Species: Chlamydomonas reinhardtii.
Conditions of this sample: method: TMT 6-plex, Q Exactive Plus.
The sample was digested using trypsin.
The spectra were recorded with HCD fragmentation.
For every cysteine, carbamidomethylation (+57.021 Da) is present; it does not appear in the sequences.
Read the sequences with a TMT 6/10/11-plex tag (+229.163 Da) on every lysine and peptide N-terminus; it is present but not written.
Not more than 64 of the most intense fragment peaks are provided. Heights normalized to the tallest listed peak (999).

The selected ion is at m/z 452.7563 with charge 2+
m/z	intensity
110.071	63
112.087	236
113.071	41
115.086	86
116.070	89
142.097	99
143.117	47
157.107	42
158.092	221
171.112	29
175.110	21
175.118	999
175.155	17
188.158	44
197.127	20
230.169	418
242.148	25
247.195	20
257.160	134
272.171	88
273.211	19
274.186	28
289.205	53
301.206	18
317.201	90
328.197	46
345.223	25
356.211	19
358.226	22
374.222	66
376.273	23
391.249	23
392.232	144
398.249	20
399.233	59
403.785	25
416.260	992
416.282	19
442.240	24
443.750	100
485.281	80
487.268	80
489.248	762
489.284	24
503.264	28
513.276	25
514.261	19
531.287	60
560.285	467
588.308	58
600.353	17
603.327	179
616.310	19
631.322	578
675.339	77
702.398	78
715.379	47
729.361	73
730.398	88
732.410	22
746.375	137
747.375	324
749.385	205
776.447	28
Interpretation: SGDAAVR, probability 0.75 or another sequence or form, probability 0.25
Fragment assignments:
y1: 175.118
y2: 274.186
y3: 345.223
y4: 416.260
y5: 531.287
y6: 588.308
b1: 317.201
b2: 374.222
b3: 489.248
b4: 560.285
b5: 631.322
y1-H2O: 157.107
y1-NH3: 158.092
y2-NH3: 257.160
y3-NH3: 328.197
y4-H2O: 398.249
y4-NH3: 399.233
y5-H2O: 513.276
y5-NH3: 514.261
b2-H2O: 356.211
a1: 289.205
a5: 603.327
precursor-H2O^2+: 443.750
internal-AV-CO: 143.117
internal-AV: 171.112
internal-AAV: 242.148
imm(R-NH3): 112.087
intact tag: 230.169